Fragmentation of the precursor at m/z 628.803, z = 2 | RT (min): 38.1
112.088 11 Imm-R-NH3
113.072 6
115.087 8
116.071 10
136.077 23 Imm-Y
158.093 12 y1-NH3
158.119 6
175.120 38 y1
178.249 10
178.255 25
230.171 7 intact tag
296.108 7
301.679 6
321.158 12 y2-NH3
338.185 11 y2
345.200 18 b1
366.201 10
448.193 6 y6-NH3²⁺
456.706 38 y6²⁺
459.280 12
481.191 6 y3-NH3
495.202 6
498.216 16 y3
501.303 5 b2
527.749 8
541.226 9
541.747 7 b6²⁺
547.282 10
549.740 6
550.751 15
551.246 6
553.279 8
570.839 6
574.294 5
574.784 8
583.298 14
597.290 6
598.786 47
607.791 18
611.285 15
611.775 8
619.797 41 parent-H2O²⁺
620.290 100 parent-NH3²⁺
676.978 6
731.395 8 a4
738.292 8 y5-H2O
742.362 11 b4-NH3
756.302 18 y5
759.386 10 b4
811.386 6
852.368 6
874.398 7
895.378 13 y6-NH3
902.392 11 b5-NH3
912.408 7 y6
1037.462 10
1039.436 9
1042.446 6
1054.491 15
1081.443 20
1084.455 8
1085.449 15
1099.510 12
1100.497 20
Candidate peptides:
#1 [TMT6plex]-DREEC[Carbamidomethyl]YR, probable, 95%
Calculated monoisotopic mass: 1255.5818 Da
Intensity explained: 50%
Cleavages seen: 5 of 6
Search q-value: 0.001
From protein: TrpR like protein, YerC/YecD (Dhaf_1488, B8FP15)
Location: 34-40
Taxon: Desulfitobacterium hafniense
Observed mass: 1255.591 Da
Order not shown by the fragments: none

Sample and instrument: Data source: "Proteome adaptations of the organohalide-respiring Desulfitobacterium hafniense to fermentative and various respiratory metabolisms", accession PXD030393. The specimen is from Desulfitobacterium hafniense DCB-2. Conditions of this sample: strain: DCB-2; material: cells; extract: OFF-Gel peptide fraction; fraction: 02. For digestion, trypsin was used. Data were collected with HCD fragmentation on Orbitrap Fusion Lumos.